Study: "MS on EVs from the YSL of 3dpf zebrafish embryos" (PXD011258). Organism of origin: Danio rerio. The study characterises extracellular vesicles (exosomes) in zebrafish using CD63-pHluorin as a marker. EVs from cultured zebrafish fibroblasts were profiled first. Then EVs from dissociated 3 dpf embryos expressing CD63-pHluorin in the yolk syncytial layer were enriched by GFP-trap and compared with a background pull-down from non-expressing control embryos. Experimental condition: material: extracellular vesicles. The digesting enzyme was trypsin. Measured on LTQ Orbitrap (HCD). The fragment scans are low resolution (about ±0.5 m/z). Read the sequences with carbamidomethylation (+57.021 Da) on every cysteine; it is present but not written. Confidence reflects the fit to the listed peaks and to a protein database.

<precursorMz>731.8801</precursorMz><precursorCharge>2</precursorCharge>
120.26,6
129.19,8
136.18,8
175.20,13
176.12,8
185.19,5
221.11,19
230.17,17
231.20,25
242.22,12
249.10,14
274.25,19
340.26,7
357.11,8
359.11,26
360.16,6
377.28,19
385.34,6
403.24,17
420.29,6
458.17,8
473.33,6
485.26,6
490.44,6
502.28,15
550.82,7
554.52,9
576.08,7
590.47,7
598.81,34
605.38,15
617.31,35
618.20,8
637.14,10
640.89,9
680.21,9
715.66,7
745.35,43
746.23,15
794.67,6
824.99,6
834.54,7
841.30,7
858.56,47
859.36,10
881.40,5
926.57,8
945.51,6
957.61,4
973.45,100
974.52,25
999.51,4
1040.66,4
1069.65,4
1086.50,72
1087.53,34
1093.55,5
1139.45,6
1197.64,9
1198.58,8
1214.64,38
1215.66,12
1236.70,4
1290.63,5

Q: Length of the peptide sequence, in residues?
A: A total of 12 residues.

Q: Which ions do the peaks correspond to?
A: y1+ +R = 175.20, y2+ +V = 274.25, y3+ +E = 403.24, y4+ +V = 502.28, y5+ +D = 617.31, y6+ +Q = 745.35, y7+ +L = 858.56, y8+ +D = 973.45, y9+ +L = 1086.50, y10+ +Q = 1214.64, b2+ +FT = 249.10, b3+ +Q = 377.28, b4+ +L = 490.44, b5+ +D = 605.38, y3-H2O+ = 385.34, y4-NH3+ = 485.26, y7-NH3+ = 841.30, y9-NH3+ = 1069.65, y10-NH3+ = 1197.64, y10-H2O++ = 598.81, b2-H2O+ = 231.20, b3-H2O+ = 359.11, b4-NH3+ = 473.33, a2+ = 221.11, y5+ iso1 = 618.20, y6+ iso1 = 746.23, y7+ iso1 = 859.36, y8+ iso1 = 974.52, y9+ iso1 = 1087.53, y10-NH3+ iso1 = 1198.58, y10+ iso1 = 1215.66

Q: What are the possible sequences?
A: FTQLDLQDVEVR
Certainty: very high, 99%

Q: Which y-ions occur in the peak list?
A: y1, y2, y3, y4, y5, y6, y7, y8, y9 and y10.

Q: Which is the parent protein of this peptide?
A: Structural maintenance of chromosomes protein (smc4, E7FGC2), residues 389 to 400.

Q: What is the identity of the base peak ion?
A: m/z 973.45 = y8+; the last 8 residues (DLQDVEVR), charge 1+.

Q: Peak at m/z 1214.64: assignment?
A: Ion y10+ is the peak at m/z 1214.64: the last 10 residues (QLDLQDVEVR), charge 1+.